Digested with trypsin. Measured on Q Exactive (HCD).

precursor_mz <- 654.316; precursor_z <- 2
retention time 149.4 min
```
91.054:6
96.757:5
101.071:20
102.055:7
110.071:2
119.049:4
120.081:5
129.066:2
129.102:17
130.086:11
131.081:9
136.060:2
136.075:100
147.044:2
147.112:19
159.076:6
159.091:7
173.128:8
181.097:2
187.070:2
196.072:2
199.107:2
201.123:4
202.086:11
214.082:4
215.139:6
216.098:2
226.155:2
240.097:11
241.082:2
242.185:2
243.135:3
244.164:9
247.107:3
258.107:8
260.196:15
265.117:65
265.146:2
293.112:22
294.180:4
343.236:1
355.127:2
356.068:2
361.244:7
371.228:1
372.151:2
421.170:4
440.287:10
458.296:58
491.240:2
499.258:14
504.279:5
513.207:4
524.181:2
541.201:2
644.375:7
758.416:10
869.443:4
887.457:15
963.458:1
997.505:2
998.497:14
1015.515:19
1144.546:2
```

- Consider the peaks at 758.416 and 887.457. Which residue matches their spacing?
  The peaks are 129.041 apart, matching glutamate (E) with residue mass 129.043.

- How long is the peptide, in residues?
  Number of residues: 10.

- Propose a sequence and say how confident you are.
  YEQENWPTLK
Reliability: almost certain
Alternatives: none

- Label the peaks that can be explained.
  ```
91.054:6 [?]
96.757:5 [?]
101.071:20 [imm(Q)]
102.055:7 [imm(E)]
110.071:2 [?]
119.049:4 [?]
120.081:5 [?]
129.066:2 [?]
129.102:17 [y1-H2O]
130.086:11 [y1-NH3]
131.081:9 [?]
136.060:2 [?]
136.075:100 [imm(Y)]
147.044:2 [?]
147.112:19 [y1]
159.076:6 [?]
159.091:7 [imm(W)]
173.128:8 [?]
181.097:2 [int PT-H2O]
187.070:2 [?]
196.072:2 [?]
199.107:2 [int PT]
201.123:4 [?]
202.086:11 [?]
214.082:4 [?]
215.139:6 [int TL]
216.098:2 [?]
226.155:2 [?]
240.097:11 [int EQ-H2O]
241.082:2 [?]
242.185:2 [y2-H2O]
243.135:3 [?]
244.164:9 [?]
247.107:3 [?]
258.107:8 [int EQ]
260.196:15 [y2]
265.117:65 [a2]
265.146:2 [?]
293.112:22 [b2]
294.180:4 [?]
343.236:1 [y3-H2O]
355.127:2 [?]
356.068:2 [?]
361.244:7 [y3]
371.228:1 [?]
372.151:2 [int QEN]
421.170:4 [b3]
440.287:10 [y4-H2O]
458.296:58 [y4]
491.240:2 [?]
499.258:14 [y8-H2O(2+)]
504.279:5 [?]
513.207:4 [?]
524.181:2 [?]
541.201:2 [?]
644.375:7 [y5]
758.416:10 [y6]
869.443:4 [y7-H2O]
887.457:15 [y7]
963.458:1 [?]
997.505:2 [y8-H2O]
998.497:14 [y8-NH3]
1015.515:19 [y8]
1144.546:2 [?]
```

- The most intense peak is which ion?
  The ion imm(Y) accounts for m/z 136.075: the immonium ion of tyrosine.